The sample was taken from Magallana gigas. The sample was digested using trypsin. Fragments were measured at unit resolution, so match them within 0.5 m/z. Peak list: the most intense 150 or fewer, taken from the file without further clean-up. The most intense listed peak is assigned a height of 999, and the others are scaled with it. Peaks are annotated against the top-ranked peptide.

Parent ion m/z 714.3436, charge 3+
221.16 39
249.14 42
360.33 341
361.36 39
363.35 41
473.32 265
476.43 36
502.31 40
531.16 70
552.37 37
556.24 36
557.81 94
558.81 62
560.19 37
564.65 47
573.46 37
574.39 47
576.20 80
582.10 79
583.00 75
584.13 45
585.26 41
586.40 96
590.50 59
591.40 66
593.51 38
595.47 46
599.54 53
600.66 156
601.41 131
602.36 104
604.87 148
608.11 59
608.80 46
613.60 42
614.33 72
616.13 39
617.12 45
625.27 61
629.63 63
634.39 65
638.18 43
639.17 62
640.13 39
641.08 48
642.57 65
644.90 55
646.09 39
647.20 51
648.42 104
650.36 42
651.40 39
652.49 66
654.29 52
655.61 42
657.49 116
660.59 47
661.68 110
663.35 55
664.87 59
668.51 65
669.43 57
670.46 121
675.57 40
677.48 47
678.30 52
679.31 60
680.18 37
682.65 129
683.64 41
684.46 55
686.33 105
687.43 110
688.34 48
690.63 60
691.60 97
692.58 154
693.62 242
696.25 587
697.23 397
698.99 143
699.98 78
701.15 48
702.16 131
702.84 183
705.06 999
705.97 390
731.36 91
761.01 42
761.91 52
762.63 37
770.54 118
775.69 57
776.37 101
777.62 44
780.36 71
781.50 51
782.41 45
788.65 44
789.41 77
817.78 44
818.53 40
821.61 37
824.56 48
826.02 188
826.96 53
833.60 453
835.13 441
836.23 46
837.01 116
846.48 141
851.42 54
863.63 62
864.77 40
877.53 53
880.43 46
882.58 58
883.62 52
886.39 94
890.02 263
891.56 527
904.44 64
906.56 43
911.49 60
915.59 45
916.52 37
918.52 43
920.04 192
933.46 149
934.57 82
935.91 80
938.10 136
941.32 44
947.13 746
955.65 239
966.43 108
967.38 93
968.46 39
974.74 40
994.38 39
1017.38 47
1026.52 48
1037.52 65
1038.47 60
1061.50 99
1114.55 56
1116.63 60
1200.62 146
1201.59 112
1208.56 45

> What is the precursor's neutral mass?
With 1.00728 as the proton mass, (m/z − 1.00728) × 3 = 2140.009 Da.

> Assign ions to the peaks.
y4 at 360.33, y5 +I at 473.32, y7 +EE at 731.36, y8 +D at 846.48, y9 +S at 933.46, y12^2 +KNF at 661.68, y14^2 +LD at 776.37, y15^2 +D at 833.60, y16^2 +I at 890.02, y17^2 +N at 947.13, b2 +TF at 249.14, b3 +N at 363.35, b4 +I at 476.43, b5 +D at 591.40, b9 at 1061.50, b10 +F at 1208.56, b10^2 at 604.87, b11^2 +S at 648.42, b13^2 +DE at 770.54, b14^2 +E at 835.13, b15^2 +I at 891.56, b16^2 +G at 920.04, b17^2 +A at 955.65, y17-H2O^2 at 938.10, b6-H2O at 686.33, b6-NH3 at 687.43, b14-H2O^2 at 826.02, y4 isotope at 361.36, b6-NH3 isotope at 688.34, y9 isotope at 934.57

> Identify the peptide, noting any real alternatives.
TFNIDLDKNFSDEEIGAGR
Certainty: confident, 99%

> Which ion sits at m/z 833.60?
The signal at m/z 833.60 is annotated y15^2: the last 15 residues (DLDKNFSDEEIGAGR), charge 2+.

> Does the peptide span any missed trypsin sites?
Yes, 1; the enzyme did not cut after K8.